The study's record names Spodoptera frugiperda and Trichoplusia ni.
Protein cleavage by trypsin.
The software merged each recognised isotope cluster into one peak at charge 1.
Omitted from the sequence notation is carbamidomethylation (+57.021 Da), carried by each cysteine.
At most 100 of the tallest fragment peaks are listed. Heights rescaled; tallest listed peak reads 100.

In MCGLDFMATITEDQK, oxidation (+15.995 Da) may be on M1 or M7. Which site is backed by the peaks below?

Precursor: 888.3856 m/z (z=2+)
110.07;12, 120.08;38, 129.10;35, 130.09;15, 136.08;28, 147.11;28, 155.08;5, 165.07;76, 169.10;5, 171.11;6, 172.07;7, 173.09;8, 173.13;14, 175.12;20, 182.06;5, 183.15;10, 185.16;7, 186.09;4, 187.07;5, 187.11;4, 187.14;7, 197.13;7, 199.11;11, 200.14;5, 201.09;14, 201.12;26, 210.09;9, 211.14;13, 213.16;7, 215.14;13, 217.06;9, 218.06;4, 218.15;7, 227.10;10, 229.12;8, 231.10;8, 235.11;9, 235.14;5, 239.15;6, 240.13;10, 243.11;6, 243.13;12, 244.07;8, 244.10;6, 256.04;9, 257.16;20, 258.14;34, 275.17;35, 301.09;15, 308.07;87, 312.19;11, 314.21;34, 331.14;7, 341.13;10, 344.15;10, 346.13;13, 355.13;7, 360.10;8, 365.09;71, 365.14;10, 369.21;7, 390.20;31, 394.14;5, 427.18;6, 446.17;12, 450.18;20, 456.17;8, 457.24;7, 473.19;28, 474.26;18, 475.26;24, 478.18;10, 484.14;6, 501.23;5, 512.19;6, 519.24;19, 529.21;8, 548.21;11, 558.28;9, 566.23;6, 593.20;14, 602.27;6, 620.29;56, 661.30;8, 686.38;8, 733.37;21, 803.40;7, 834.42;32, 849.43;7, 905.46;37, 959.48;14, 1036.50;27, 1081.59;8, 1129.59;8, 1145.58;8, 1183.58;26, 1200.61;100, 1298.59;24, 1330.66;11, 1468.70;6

There is a fit between b2 at 308.07, b3 at 365.09 and y9 at 1036.50 and M1, and none between b2 at 308.07, b3 at 365.09 and y9 at 1036.50 and M7. The answer is M1, corresponding to M[+15.9949]CGLDFMATITEDQK.

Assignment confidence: almost certain
Peak labels: 147.11 -> y1 +K; 275.17 -> y2 +Q; 390.20 -> y3 +D; 519.24 -> y4 +E; 620.29 -> y5 +T; 733.37 -> y6 +I; 834.42 -> y7 +T; 905.46 -> y8 +A; 1036.50 -> y9 +M; 1183.58 -> y10 +F; 1298.59 -> y11 +D; 1468.70 -> y13 +GL; 308.07 -> b2 +M[+15.9949]C; 365.09 -> b3 +G; 478.18 -> b4 +L; 593.20 -> b5 +D; 129.10 -> y1-H2O; 130.09 -> y1-NH3; 257.16 -> y2-H2O; 258.14 -> y2-NH3; 501.23 -> y4-H2O; 602.27 -> y5-H2O; 301.09 -> b3-CH4SO; 529.21 -> b5-CH4SO; 450.18 -> a4; 346.13 -> int. TED; 394.14 -> int. DFM; 446.17 -> int. CGLD; 120.08 -> immonium F